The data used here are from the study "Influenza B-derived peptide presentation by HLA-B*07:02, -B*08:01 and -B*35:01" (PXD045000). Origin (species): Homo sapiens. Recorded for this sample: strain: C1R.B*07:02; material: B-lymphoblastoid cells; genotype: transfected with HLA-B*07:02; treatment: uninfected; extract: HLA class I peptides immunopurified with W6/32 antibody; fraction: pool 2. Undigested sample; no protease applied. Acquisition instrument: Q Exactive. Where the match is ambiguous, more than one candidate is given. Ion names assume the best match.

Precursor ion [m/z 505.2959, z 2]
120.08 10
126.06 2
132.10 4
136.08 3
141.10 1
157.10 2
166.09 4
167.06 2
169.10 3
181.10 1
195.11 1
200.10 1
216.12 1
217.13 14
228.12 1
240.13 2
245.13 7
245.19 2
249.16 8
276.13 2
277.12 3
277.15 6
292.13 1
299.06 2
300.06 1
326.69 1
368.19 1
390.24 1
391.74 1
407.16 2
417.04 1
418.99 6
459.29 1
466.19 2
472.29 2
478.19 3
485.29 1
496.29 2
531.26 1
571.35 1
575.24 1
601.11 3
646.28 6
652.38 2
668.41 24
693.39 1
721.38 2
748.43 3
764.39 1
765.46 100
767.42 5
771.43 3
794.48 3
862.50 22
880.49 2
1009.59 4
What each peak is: y1 +L = 132.10 | y4 +SPR = 472.29 | y5 +V = 571.35 | y6 +P = 668.41 | y7 +P = 765.46 | b2 +FP = 245.13 | y7-NH3 = 748.43 | a2 = 217.13 | p-H2O++ = 496.29 | int(PP) = 195.11
Matches: {"FPPPVSPRL": 0.99}
Modified residues: none; Elemental formula: C49H76N12O11; Monoisotopic mass: 1008.5757 Da; Error: +1.6 ppm; Matched intensity: 54%; Bonds covered: 5 of 8; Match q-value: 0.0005; Source protein: E3 ubiquitin-protein ligase CBL-B (CBLB, Q13191); Protein positions: 972-980; Protein's organism: Homo sapiens; Precursor neutral mass: 1008.577 Da; Stretches of unproven order: F1-P2, S6-R8